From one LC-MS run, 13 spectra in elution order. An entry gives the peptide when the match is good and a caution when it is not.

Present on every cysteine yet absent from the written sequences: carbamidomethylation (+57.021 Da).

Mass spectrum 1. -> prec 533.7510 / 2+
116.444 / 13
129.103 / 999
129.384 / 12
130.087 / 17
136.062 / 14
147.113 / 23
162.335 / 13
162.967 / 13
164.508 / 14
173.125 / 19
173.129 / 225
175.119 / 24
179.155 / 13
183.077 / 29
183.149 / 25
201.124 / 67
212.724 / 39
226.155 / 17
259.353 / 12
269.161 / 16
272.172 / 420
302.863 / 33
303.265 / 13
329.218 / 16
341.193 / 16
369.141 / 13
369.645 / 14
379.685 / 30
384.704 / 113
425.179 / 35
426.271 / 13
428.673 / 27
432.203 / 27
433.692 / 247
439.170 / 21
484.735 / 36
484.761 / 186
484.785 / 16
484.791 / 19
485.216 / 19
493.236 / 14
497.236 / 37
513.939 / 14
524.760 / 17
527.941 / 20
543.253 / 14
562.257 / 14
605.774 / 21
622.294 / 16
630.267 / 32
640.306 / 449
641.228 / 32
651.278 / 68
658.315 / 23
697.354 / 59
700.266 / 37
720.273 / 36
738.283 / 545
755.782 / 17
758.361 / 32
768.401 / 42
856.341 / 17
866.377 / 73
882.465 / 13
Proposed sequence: SIKPSDS(+79.97)PR, 99%
Residues the ladder does not order: S1-I2, S5-D6
Assigned peaks: a2 = 173.129, y1 = 175.119, b2 = 201.124, KP internal = 226.155, y2 = 272.172, b3 = 329.218, y3-H3PO4 = 341.193, y6 2+ = 369.645, y7-H3PO4 2+ = 384.704, y7-NH3 2+ = 425.179, b4 = 426.271, y7 2+ = 433.692, y3 = 439.170, precursor-H3PO4 2+ = 484.761, y5-H3PO4 = 543.253, y6-H3PO4 = 640.306, y5 = 641.228, b7-H3PO4 = 697.354, y6-H2O = 720.273, y6 = 738.283, y7-H3PO4 = 768.401, y7 = 866.377

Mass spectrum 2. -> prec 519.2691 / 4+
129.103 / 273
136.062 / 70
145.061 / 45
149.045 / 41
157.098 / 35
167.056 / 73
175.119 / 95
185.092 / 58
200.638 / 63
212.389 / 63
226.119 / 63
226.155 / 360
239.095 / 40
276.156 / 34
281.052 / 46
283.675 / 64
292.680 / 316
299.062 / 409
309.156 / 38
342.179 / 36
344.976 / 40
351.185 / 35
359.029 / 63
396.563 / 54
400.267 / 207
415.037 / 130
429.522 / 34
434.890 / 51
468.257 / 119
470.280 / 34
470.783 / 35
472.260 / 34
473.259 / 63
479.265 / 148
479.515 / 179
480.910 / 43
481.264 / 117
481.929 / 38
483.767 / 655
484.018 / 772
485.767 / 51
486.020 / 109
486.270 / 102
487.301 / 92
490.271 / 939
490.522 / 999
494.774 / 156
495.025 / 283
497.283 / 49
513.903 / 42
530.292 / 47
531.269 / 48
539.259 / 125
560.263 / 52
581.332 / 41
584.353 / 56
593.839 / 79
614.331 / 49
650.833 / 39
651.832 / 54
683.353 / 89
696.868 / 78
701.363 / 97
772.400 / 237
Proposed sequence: SGPKPFSAPKPQTS(+79.97)PSPKR, 75%; else SGPKPFSAPKPQT(+79.97)SPSPKR, 20%
Assigned peaks (best match): b2 = 145.061, y1 = 175.119, y3 2+ = 200.638, y5-H2O 2+ = 283.675, y5 2+ = 292.680, b7-H2O 2+ = 342.179, b7 2+ = 351.185, y3 = 400.267, y11 3+ = 434.890, PKPF internal = 470.280, y4 = 487.301, b10-H2O 2+ = 490.271, precursor-H3PO4 4+ = 494.774, precursor-H3PO4 4+ iso1 = 495.025, y9 2+ = 539.259, y5 = 584.353, b6 = 614.331, y11 2+ = 651.832, b7-H2O = 683.353, b14-H3PO4 2+ = 696.868, b7 = 701.363, b8 = 772.400

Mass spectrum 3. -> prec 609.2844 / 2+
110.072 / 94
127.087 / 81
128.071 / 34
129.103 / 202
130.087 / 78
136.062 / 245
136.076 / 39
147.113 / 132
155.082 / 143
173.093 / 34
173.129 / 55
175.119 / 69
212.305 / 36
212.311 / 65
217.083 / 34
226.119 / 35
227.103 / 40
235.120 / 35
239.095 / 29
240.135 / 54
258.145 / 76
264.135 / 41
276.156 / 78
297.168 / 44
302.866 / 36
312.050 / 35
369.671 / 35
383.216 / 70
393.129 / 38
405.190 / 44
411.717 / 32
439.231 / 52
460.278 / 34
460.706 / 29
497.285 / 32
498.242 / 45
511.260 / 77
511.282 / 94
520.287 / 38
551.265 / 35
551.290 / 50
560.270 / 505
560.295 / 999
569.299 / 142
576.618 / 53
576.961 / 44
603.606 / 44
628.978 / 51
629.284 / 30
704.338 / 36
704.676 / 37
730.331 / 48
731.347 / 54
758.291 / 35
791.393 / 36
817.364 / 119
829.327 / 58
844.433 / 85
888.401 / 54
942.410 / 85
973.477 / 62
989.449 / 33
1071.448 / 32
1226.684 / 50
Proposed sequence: RAS(+79.97)AYEALEK, 99%
Residues the ladder does not order: R1-E6
Assigned peaks: y1-H2O = 129.103, y1-NH3 = 130.087, Y immonium = 136.076, y1 = 147.113, y2-H2O = 258.145, y2 = 276.156, b3-H3PO4 = 297.168, y4 = 460.278, precursor-H3PO4 2+ = 560.295, b7-H3PO4 = 731.347, b6 = 758.291, b7 = 829.327, b8-H3PO4 = 844.433, b8 = 942.410, b9-H3PO4 = 973.477, b9 = 1071.448

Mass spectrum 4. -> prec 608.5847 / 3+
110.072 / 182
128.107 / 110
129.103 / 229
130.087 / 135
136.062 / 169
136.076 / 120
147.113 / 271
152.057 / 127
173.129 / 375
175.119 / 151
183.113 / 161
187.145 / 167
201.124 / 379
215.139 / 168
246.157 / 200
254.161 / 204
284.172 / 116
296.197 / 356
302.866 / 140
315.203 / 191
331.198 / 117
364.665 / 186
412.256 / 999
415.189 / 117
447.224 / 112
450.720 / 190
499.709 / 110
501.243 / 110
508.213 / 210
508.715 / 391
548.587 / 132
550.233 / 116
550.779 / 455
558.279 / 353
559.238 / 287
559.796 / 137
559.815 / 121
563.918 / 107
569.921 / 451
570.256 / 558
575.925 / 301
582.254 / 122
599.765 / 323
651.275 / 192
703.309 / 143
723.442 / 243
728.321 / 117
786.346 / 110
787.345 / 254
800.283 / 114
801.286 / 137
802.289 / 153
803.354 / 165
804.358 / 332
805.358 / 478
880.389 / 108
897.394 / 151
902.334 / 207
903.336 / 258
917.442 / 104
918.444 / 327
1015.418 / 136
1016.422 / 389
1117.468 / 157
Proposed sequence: ESVHESIDTMS(+79.97)PM(+15.99)HK, 90%
Residues the ladder does not order: E1-E5, S6-D8, T9-M13
Assigned peaks: H immonium = 110.072, y1-H2O = 129.103, y1-NH3 = 130.087, y1 = 147.113, y2 = 284.172, y6-H3PO4 2+ = 364.665, y7-H3PO4 2+ = 415.189, precursor-H3PO4 3+ = 575.925, b5 = 582.254, b11-H3PO4 2+ = 599.765, b6-H2O = 651.275, y6-H3PO4 = 728.321, b8 = 897.394

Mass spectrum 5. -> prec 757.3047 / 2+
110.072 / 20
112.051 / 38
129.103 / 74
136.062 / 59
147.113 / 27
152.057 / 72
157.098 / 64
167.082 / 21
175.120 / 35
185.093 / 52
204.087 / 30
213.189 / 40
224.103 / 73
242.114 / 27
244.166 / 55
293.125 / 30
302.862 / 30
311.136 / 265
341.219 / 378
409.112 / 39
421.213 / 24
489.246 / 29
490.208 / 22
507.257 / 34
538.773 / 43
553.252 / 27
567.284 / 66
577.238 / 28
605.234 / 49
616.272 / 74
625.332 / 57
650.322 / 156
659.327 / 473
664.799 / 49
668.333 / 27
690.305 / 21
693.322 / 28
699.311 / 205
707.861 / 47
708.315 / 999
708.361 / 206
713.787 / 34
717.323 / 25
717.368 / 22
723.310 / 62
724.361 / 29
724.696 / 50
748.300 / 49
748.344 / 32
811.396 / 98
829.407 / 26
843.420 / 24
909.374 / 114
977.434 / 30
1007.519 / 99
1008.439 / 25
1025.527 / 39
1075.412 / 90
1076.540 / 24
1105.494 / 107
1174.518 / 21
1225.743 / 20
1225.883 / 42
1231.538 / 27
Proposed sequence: SPGS(+79.97)PVGEGTGS(+79.97)PPK, 95%; else SPGS(+79.97)PVGEGT(+79.97)GSPPK, 5%
Residues the ladder does not order: G7-E8, G9-S12
Assigned peaks (best match): y1-H2O = 129.103, y1 = 147.113, a2 = 157.098, b2-H2O = 167.082, b2 = 185.093, b3-H2O = 224.103, b3 = 242.114, y2 = 244.166, b4-H3PO4 = 311.136, y3 = 341.219, b4 = 409.112, y4-H2O = 490.208, b6-H3PO4 = 507.257, y11 2+ = 553.252, a6 = 577.238, b6 = 605.234, y13-H3PO4 2+ = 616.272, y7-H3PO4 = 625.332, y14-H3PO4 2+ = 664.799, b8-H3PO4 = 693.322, precursor-H3PO4 2+ = 708.315, y14 2+ = 713.787, y7 = 723.310, precursor-H2O 2+ = 748.300, y9-H3PO4 = 811.396, y9 = 909.374, y11-H3PO4 = 1007.519, y10 = 1008.439, b12-H3PO4 = 1075.412, y11 = 1105.494, y12-H3PO4 = 1174.518, y13-H3PO4 = 1231.538

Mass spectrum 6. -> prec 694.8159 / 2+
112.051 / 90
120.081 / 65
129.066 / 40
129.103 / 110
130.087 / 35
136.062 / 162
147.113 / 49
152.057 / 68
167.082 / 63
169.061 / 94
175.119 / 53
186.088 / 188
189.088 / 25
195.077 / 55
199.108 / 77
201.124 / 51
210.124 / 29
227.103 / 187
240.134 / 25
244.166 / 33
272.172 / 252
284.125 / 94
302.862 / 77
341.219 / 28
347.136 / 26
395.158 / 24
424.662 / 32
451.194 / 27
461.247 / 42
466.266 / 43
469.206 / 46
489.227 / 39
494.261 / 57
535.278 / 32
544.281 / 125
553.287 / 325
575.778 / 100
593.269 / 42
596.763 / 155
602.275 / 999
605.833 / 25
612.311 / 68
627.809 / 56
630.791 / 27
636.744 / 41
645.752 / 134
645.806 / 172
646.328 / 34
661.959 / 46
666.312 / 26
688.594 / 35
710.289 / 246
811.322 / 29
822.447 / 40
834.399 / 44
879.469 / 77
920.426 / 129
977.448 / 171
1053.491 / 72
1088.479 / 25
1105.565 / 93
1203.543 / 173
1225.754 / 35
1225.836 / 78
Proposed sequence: GQPEGPLPSSS(+79.97)PR, 75%; else GQPEGPLPS(+79.97)SSPR, 15%; else GQPEGPLPSS(+79.97)SPR, 10%
Assigned peaks (best match): b2-NH3 = 169.061, y1 = 175.119, b2 = 186.088, PE-CO internal = 199.108, PE internal = 227.103, y2 = 272.172, PEG internal = 284.125, y6-NH3 2+ = 347.136, b4-NH3 = 395.158, b5-H2O = 451.194, b5 = 469.206, y9 2+ = 489.227, PEGPL internal = 494.261, y11-H3PO4 2+ = 553.287, y11-H2O 2+ = 593.269, y11 2+ = 602.275, y6-H3PO4 = 612.311, y6 = 710.289, y8-H3PO4 = 822.447, y9-H3PO4 = 879.469, y8 = 920.426, y9 = 977.448, y10-H2O = 1088.479, y11-H3PO4 = 1105.565, y11 = 1203.543

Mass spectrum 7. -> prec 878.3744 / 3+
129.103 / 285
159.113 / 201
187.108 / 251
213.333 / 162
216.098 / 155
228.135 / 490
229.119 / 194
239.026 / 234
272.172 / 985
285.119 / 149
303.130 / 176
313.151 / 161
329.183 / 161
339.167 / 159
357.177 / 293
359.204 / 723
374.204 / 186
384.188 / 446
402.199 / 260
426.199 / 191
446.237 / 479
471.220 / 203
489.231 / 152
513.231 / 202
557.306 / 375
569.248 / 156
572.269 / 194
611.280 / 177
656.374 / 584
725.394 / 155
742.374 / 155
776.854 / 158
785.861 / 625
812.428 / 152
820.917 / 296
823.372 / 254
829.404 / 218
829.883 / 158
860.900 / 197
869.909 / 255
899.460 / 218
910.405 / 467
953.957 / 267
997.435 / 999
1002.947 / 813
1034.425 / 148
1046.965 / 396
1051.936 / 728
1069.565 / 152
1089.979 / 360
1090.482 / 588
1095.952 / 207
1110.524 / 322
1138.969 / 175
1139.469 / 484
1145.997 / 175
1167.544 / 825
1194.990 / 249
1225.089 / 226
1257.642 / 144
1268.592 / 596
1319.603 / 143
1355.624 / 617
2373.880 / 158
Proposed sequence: AGVESSPAADTTELS(+79.97)PCRS(+79.97)PSTPR, 80%
Assigned peaks: b3 = 228.135, y2 = 272.172, a4 = 329.183, b4-H2O = 339.167, b4 = 357.177, b5-H2O = 426.199, b6-H2O = 513.231, y5 = 557.306, y9 2+ = 569.248, y18-H3PO4 2+ = 1002.947, y18 2+ = 1051.936, y20-H3PO4 2+ = 1089.979, y20-H3PO4 2+ iso1 = 1090.482, y20 2+ = 1138.969, y11-H3PO4 = 1319.603

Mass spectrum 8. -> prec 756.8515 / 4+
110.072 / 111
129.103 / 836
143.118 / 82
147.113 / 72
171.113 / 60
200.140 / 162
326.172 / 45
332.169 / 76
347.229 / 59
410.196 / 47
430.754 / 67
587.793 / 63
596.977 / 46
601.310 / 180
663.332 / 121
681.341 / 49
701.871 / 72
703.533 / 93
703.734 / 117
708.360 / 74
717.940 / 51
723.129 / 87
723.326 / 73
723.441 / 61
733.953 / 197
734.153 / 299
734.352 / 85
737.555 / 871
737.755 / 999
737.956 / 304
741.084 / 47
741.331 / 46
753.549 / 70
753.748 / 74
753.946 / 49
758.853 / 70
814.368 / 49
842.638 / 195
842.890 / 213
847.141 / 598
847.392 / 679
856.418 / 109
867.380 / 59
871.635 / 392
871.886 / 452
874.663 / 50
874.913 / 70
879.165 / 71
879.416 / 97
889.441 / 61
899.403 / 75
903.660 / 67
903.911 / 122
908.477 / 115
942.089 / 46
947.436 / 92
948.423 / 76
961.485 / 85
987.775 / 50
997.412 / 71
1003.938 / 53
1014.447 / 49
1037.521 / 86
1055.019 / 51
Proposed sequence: RFPEAPSCSVSISHVGPIADSS(+79.97)PASSSSK, 55%; else RFPEAPSCSVSISHVGPIADS(+79.97)SPASSSSK, 30%
Assigned peaks (best match): H immonium = 110.072, y1-H2O = 129.103, y1 = 147.113, y7 2+ = 332.169, y9-H3PO4 2+ = 410.196, b5 = 601.310, y7 = 663.332, b6-NH3 = 681.341, b16 2+ = 856.418, y18 2+ = 903.911, y19 2+ = 947.436, b18 2+ = 961.485, b9-H2O = 1014.447

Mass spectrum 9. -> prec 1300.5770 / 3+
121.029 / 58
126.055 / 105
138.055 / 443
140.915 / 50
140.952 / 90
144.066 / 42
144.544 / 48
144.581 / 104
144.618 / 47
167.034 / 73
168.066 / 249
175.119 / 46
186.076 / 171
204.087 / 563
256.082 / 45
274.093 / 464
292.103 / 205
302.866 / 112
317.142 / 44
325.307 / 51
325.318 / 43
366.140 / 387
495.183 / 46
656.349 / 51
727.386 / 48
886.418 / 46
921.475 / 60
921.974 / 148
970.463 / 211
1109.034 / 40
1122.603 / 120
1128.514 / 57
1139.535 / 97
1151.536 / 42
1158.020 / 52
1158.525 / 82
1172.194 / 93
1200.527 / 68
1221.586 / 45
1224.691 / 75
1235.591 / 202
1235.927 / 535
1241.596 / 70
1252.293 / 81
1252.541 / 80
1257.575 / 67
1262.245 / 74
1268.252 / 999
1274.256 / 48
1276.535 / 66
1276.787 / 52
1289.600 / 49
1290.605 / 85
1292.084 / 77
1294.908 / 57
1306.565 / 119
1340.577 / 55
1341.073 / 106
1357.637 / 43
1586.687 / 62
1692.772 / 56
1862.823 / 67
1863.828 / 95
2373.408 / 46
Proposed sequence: AAEDMPEAEQDLERPPT(+79.97)PAGGRPDS(+79.97)PGLQAPAGQQR, 60%
Assigned peaks: y1 = 175.119, y6 = 656.349, y7 = 727.386, y17 2+ = 886.418, y19-H3PO4 2+ = 921.475, y19 2+ = 970.463, y22-H3PO4 2+ = 1109.034, y11 = 1122.603, y22 2+ = 1158.020, y22 2+ iso1 = 1158.525, y12 = 1289.600, y24-NH3 2+ = 1292.084, precursor-NH3 3+ = 1294.908, b25-H3PO4 2+ = 1340.577, b25-H3PO4 2+ iso1 = 1341.073, b17-H3PO4 = 1862.823, b17-H3PO4 iso1 = 1863.828

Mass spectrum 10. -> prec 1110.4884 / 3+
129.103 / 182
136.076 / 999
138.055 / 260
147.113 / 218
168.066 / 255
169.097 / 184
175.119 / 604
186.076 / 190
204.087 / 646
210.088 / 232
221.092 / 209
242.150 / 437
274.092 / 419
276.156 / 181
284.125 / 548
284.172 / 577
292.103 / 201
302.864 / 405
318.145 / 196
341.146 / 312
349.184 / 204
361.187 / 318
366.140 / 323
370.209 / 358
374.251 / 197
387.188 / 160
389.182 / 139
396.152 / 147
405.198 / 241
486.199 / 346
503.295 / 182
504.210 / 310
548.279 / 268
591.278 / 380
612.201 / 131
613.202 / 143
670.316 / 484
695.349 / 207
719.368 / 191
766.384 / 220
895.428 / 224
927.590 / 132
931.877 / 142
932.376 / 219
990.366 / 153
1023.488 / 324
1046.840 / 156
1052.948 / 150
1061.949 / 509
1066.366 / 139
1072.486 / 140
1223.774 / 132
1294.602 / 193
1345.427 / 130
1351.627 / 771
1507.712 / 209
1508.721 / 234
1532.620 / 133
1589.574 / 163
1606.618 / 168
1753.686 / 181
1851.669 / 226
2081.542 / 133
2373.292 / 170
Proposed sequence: S(+79.97)ASACSTPTHTPQDSLTGVGGDVQEAFAQSSR, 40%; else SAS(+79.97)ACSTPTHTPQDSLTGVGGDVQEAFAQSSR, 15%; else SASACSTPTHT(+79.97)PQDSLTGVGGDVQEAFAQSSR, 10%; else SASACST(+79.97)PTHTPQDSLTGVGGDVQEAFAQSSR, 10%
Assigned peaks (best match): y1 = 175.119, y3 = 349.184, y5 = 548.279, y6 = 695.349, y7 = 766.384, y8 = 895.428, y9 = 1023.488, y12 = 1294.602, y13 = 1351.627, y15 = 1507.712, y15 iso1 = 1508.721

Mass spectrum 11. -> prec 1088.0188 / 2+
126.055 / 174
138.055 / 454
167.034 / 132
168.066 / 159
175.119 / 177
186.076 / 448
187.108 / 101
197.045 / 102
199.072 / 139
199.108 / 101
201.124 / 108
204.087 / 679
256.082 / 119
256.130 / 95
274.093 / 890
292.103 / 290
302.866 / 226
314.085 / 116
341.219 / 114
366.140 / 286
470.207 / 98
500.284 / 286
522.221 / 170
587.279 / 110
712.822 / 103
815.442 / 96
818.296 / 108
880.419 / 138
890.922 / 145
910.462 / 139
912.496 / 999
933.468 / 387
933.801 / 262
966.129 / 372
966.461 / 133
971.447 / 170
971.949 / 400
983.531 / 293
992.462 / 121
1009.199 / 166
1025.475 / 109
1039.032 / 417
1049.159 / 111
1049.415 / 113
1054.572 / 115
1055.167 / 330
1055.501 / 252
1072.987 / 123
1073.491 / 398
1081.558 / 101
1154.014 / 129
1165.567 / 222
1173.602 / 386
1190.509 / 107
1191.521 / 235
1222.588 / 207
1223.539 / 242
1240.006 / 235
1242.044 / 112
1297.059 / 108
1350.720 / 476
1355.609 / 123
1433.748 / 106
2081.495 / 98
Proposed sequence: SVATGPMT(+79.97)PQAAAPPAFPEVR, 98%
Residues the ladder does not order: S1-V2, A3-G5, P6-T8, P9-A11, P15-F17, P18-V20
Assigned peaks: y1 = 175.119, b2 = 187.108, TGP internal = 256.130, y4 = 500.284, y7 = 815.442, y16 2+ = 880.419, y18-H3PO4 2+ = 910.462, y8 = 912.496, y9 = 983.531, precursor-H3PO4 2+ = 1039.032, y10 = 1054.572, b13-H3PO4 = 1165.567, y13 = 1350.720, y14-H3PO4 = 1433.748

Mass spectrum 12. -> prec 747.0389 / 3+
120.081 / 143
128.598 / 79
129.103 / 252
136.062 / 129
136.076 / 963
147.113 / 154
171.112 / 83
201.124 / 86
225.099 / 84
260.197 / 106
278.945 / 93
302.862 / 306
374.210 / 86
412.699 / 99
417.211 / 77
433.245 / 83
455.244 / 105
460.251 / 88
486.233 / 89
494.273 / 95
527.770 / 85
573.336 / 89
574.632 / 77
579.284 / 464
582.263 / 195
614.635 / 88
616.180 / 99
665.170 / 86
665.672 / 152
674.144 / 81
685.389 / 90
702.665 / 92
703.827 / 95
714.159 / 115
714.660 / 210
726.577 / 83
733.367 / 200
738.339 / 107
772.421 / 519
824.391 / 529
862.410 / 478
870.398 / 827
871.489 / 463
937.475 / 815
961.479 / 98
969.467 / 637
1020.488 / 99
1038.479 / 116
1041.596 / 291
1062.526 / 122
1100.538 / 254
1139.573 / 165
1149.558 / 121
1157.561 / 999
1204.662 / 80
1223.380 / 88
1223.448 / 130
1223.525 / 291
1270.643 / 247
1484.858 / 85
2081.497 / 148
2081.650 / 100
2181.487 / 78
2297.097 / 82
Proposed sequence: VGSHITGGDIYGIVSENS(+79.97)LIK, 95%
Residues the ladder does not order: V1-I5, T6-D9, S15-L19
Assigned peaks: a2 = 129.103, Y immonium = 136.076, y1 = 147.113, GI internal = 171.112, SH internal = 225.099, y2 = 260.197, b9 2+ = 412.699, YGIV internal = 433.245, b5 = 494.273, b12 2+ = 579.284, y6-H3PO4 = 685.389, y7-H3PO4 = 772.421, b9 = 824.391, y7 = 870.398, y8-H3PO4 = 871.489, b10 = 937.475, y8 = 969.467, y10-H3PO4 = 1041.596, b11 = 1100.538, y10 = 1139.573, b12 = 1157.561, y11-H3PO4 = 1204.662, b13 = 1270.643

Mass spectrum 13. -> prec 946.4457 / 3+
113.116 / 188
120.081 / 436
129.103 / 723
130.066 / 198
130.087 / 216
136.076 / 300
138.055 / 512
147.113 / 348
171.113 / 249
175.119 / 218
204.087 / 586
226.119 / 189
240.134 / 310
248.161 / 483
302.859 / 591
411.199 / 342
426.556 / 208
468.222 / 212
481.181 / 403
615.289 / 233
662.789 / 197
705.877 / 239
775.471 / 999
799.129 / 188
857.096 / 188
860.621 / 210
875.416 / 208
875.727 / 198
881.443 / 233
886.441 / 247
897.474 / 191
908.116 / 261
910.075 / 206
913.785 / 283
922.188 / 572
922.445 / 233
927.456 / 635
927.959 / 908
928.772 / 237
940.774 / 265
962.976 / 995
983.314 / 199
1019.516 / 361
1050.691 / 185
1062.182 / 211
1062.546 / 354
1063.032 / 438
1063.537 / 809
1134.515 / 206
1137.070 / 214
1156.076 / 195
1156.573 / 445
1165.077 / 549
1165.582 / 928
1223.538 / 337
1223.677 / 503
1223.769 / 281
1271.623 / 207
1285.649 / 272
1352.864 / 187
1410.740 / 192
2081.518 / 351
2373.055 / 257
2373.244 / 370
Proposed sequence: GNS(+79.97)GLGFSIAGGTDNPHIGDDPGIFITK, 90%
Residues the ladder does not order: G1-L5, G6-F7, G11-I18, G19-D21, P22-I26
Assigned peaks: F immonium = 120.081, y1-H2O = 129.103, y1-NH3 = 130.087, y1 = 147.113, y2 = 248.161, b5-H3PO4 = 411.199, b6-H3PO4 = 468.222, b7-H3PO4 = 615.289, y7 = 775.471, b10-H3PO4 = 886.441, precursor-H3PO4 3+ = 913.785, y18 2+ = 927.456, y18 2+ iso1 = 927.959, precursor-NH3 3+ = 940.774, y19 2+ = 962.976, y20 2+ = 1019.516, y10 = 1062.546, y21 2+ = 1063.032, y21 2+ iso1 = 1063.537, y23-H2O 2+ = 1156.076, y23-NH3 2+ = 1156.573, y23 2+ = 1165.077, y23 2+ iso1 = 1165.582

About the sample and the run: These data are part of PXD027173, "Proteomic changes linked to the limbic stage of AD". Origin (species): Homo sapiens. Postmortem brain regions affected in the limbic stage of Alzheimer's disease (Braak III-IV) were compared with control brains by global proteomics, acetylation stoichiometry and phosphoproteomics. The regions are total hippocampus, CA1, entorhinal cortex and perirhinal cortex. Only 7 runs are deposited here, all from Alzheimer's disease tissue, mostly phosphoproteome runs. Proteins were cut into peptides with trypsin. Instrument and fragmentation method: Q Exactive HF, HCD.